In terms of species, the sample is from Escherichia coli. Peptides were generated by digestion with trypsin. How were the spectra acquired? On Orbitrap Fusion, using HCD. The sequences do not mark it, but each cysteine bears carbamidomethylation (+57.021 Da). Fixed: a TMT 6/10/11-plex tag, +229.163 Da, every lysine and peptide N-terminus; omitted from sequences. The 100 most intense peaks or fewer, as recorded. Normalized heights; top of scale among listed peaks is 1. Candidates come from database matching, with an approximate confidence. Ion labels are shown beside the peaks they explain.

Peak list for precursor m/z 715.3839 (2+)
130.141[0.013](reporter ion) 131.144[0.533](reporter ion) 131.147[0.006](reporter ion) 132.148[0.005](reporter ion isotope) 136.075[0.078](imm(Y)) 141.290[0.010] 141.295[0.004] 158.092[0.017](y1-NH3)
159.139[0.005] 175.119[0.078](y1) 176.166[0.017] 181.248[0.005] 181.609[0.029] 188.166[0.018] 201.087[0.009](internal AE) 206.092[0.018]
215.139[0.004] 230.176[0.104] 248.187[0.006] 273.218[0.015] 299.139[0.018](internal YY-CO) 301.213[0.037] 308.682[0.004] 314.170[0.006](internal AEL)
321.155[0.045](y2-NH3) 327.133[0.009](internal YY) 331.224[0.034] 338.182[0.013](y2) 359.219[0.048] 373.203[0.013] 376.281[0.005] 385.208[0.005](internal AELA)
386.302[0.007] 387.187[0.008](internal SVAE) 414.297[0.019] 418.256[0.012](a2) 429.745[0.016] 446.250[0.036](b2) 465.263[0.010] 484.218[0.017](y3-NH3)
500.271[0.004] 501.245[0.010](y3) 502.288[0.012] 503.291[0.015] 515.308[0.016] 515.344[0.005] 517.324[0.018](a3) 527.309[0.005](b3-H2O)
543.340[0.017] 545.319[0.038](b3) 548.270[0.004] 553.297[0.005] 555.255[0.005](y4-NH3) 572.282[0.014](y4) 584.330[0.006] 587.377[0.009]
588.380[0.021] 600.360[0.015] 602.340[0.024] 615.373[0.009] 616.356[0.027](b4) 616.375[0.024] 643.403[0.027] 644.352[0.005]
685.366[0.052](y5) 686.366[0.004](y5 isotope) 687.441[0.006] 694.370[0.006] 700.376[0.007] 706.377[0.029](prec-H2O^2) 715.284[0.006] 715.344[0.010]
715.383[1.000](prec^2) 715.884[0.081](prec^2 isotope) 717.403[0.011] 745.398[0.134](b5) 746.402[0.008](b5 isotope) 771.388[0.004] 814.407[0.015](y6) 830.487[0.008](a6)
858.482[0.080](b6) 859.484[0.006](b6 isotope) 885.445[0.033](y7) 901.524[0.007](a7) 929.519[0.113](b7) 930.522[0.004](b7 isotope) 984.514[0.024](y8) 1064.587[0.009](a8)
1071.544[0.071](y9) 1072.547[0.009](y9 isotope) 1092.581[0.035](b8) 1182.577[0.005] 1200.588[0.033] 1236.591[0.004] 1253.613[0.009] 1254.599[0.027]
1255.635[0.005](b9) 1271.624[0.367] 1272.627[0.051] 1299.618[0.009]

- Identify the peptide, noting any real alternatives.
  ESVAELAYYR (99%)

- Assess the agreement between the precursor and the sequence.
  +5.6 ppm, based on a calculated m/z of 715.3799.